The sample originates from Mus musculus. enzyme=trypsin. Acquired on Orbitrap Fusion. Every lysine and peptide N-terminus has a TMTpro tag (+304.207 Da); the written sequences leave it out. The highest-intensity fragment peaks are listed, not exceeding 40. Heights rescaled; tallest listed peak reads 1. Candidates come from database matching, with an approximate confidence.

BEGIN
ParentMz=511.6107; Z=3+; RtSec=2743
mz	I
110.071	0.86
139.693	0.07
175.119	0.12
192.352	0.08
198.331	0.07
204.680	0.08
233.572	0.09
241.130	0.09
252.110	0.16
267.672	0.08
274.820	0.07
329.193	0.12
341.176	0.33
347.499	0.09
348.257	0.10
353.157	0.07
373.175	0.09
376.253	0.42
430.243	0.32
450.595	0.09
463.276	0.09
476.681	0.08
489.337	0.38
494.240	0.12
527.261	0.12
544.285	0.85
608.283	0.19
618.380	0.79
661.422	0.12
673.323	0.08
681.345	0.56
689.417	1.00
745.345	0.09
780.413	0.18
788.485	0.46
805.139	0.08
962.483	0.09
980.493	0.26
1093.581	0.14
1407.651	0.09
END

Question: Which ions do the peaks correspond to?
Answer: y1 +R = 175.12, y4 +TAM[+15.9949] = 494.24, y5 +N = 608.28, y6 +H = 745.35, y6^2 = 373.18, b1 +A = 376.25, b2 +I = 489.34, b3 +E = 618.38, b4 +A = 689.42, b5 +V = 788.49, b6^2 +H = 463.28, y3-64 = 329.19, y4-64 = 430.24, y5-64 = 544.29, y6-64 = 681.35, y6-64^2 = 341.18, y7-64 = 780.41, y9-64 = 980.49, y10-64 = 1093.58, a1 = 348.26, a4 = 661.42, HN internal = 252.11, HNT internal = 353.16, Imm-H = 110.07

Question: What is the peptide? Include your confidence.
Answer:
1) AIEAVHNTAM[+15.9949]R: very high

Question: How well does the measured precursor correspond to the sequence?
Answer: The theoretical m/z is 511.6107, which gives an error of +0.1 ppm.

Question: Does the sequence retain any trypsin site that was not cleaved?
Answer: Count: 0.

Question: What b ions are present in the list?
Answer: b1, b2, b3, b4, b5 and b6.

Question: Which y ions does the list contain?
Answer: y1, y4, y5 and y6.